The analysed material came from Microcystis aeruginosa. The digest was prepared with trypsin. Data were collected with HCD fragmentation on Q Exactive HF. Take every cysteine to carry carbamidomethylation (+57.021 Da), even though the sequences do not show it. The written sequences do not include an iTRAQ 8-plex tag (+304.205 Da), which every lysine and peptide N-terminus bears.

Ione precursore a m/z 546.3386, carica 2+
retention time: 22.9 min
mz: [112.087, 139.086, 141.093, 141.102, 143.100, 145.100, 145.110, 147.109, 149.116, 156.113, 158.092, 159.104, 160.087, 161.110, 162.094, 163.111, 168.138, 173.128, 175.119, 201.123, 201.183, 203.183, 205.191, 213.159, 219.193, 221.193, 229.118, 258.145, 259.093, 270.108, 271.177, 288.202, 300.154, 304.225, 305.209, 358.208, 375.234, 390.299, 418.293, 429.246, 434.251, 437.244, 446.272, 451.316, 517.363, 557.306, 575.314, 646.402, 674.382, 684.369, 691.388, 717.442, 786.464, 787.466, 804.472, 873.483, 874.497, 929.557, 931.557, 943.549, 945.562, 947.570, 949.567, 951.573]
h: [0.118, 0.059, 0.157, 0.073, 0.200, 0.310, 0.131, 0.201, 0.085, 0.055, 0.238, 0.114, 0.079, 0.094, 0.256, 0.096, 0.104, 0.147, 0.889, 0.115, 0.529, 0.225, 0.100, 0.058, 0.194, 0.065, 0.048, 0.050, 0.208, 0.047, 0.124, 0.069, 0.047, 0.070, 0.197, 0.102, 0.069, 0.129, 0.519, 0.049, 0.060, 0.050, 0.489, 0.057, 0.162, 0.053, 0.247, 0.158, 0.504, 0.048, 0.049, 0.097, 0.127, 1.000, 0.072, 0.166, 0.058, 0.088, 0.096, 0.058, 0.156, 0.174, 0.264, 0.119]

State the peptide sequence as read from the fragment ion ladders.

Precursor neutral mass is 1090.663 Da (m/z 546.3386, charge state 2+).

From a start of water plus a proton (19.018), the y ions read from the C-terminal end:
y1 175.119: +156.101 = R
y2 288.202: +113.083 = L/I
y3 375.234: +87.032 = S
y4 446.272: +71.038 = A
y5 575.314: +129.042 = E
y6 674.382: +99.068 = V
From the last y ion up to MH+: 417.29 = L/I with the terminal +304.21

The b-ion series, read from the N-terminus, with a start of 1.007 (one proton):
b1 418.293: +417.286 = L/I with the terminal +304.21
b2 517.363: +99.070 = V
b3 646.402: +129.039 = E
b4 717.442: +71.040 = A
b5 804.472: +87.030 = S
The gap from the last b ion to the whole peptide (MH+, less water) is 269.19, which corresponds to a gap consistent with L/I + R

This spectrum was matched to IVEASLR, which has a computed mass of 1090.665 Da. Note that the steps do not separate L from I.

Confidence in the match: 99%
Fragment assignments: imm. R-NH3 at 112.087 | y(1)-NH3+ at 158.092 | y(1)+ at 175.119 | y(2)-NH3+ at 271.177 | y(2)+ at 288.202 | VEA internal at 300.154 | y(3)-NH3+ at 358.208 | y(3)+ at 375.234 | a(1)+ at 390.299 | b(1)+ at 418.293 | y(4)-NH3+ at 429.246 | y(4)+ at 446.272 | b(2)+ at 517.363 | y(5)-H2O+ at 557.306 | y(5)+ at 575.314 | b(3)+ at 646.402 | y(6)+ at 674.382 | b(4)+ at 717.442 | b(5)-H2O+ at 786.464 | b(5)+ at 804.472